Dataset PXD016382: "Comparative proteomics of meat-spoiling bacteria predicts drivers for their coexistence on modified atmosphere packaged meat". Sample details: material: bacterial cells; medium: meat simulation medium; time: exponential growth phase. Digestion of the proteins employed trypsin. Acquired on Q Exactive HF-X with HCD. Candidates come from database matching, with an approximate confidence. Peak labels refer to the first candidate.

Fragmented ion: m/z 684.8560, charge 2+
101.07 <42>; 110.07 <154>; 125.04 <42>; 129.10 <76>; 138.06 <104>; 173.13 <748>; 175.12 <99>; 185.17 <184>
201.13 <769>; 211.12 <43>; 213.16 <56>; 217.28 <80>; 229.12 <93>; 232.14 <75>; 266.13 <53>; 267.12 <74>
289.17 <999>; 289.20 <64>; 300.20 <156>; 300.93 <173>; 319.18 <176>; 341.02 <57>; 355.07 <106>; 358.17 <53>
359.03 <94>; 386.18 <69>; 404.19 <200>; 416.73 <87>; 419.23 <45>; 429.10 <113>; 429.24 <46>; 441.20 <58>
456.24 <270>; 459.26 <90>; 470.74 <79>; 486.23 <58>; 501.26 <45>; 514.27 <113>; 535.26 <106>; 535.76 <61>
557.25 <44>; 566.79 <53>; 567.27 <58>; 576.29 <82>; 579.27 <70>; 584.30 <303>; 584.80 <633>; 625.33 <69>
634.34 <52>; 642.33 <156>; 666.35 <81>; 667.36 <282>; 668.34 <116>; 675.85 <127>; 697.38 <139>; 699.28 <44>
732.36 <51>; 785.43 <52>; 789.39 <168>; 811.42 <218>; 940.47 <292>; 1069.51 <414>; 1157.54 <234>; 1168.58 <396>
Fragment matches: 175.12 = y1 +R; 232.14 = y2 +G; 319.18 = y3 +S; 456.24 = y4 +H; 584.30 = y5 +Q; 697.38 = y6 +I; 811.42 = y7 +N; 940.47 = y8 +E; 470.74 = y8^2; 1069.51 = y9 +E; 535.26 = y9^2; 1168.58 = y10 +V; 584.80 = y10^2; 634.34 = y11^2 +V; 201.13 = b2 +TV; 300.20 = b3 +V; 429.24 = b4 +E; 567.27 = y5-NH3; 576.29 = y10-NH3^2; 625.33 = y11-H2O^2; 173.13 = a2; 675.85 = p-H2O^2; 229.12 = internal VE; 266.13 = internal QH; 358.17 = internal VEE; 486.23 = internal EENI; 101.07 = imm Q; 110.07 = imm H
ID: TVVEENIQHSGR
Posterior probability: 99%
Could also be: none
PTMs: none; Elemental formula: C56H93N19O21; Calculated monoisotopic mass: 1367.6793 Da; Precursor mass error: +13.2 ppm; Intensity explained: 57%; Cleavages seen: 11 of 11; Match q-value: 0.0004; Measured neutral mass: 1367.697 Da; Cleavage: one end was not made by the enzyme